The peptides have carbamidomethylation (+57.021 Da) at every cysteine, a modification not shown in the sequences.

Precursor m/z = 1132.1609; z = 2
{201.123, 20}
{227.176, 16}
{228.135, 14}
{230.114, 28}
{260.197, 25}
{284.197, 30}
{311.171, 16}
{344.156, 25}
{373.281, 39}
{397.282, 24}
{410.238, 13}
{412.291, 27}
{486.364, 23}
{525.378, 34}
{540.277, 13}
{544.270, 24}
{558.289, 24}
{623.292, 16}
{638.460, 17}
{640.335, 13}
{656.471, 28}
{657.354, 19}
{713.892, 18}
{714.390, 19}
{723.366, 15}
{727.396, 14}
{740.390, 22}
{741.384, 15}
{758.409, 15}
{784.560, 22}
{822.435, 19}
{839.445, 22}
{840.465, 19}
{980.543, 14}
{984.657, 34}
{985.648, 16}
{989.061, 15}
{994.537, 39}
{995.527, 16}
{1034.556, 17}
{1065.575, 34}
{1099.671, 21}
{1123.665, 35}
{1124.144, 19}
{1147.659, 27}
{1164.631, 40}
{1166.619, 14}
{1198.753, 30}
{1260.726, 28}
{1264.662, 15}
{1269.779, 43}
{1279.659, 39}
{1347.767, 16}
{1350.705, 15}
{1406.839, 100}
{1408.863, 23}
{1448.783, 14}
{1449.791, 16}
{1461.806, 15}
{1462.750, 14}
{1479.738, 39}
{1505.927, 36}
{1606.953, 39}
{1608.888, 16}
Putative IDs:
- VTTQNLTVHAVDAEKGLLLIK - confident
Modified residues: none; Chemical formula: C101H175N27O31; Monoisotopic mass: 2262.2947 Da; Share of listed intensity explained: 61%; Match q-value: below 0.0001; Species: Streptomyces peucetius; Neutral mass: 2262.307 Da; Order taken from the database: V1-T2, T3-N5, G16-L17, I20-K21
Identified fragments:
{201.123, 20} b2
{227.176, 16} int. LL
{228.135, 14} int. NL
{230.114, 28} int. TQ
{260.197, 25} y2
{284.197, 30} int. GLL
{311.171, 16} unassigned
{344.156, 25} int. TQN
{373.281, 39} y3
{397.282, 24} int. GLLL
{410.238, 13} unassigned
{412.291, 27} int. KGLL
{486.364, 23} y4
{525.378, 34} unassigned
{540.277, 13} unassigned
{544.270, 24} b5
{558.289, 24} unassigned
{623.292, 16} unassigned
{638.460, 17} unassigned
{640.335, 13} b12^2
{656.471, 28} y6
{657.354, 19} b6
{713.892, 18} unassigned
{714.390, 19} unassigned
{723.366, 15} unassigned
{727.396, 14} unassigned
{740.390, 22} b7-H2O
{741.384, 15} b7-NH3
{758.409, 15} b7
{784.560, 22} y7
{822.435, 19} unassigned
{839.445, 22} unassigned
{840.465, 19} unassigned
{980.543, 14} unassigned
{984.657, 34} y9
{985.648, 16} unassigned
{989.061, 15} unassigned
{994.537, 39} b9
{995.527, 16} unassigned
{1034.556, 17} unassigned
{1065.575, 34} b10
{1099.671, 21} y10
{1123.665, 35} unassigned
{1124.144, 19} unassigned
{1147.659, 27} unassigned
{1164.631, 40} b11
{1166.619, 14} unassigned
{1198.753, 30} y11
{1260.726, 28} unassigned
{1264.662, 15} unassigned
{1269.779, 43} y12
{1279.659, 39} b12
{1347.767, 16} unassigned
{1350.705, 15} b13
{1406.839, 100} y13
{1408.863, 23} unassigned
{1448.783, 14} unassigned
{1449.791, 16} unassigned
{1461.806, 15} unassigned
{1462.750, 14} unassigned
{1479.738, 39} b14
{1505.927, 36} y14
{1606.953, 39} y15
{1608.888, 16} unassigned

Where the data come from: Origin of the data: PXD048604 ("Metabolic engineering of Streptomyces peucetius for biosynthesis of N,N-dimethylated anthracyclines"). Derived from Streptomyces peucetius subsp. caesius. Digest: trypsin. How were the spectra acquired? On Q Exactive HF, using HCD.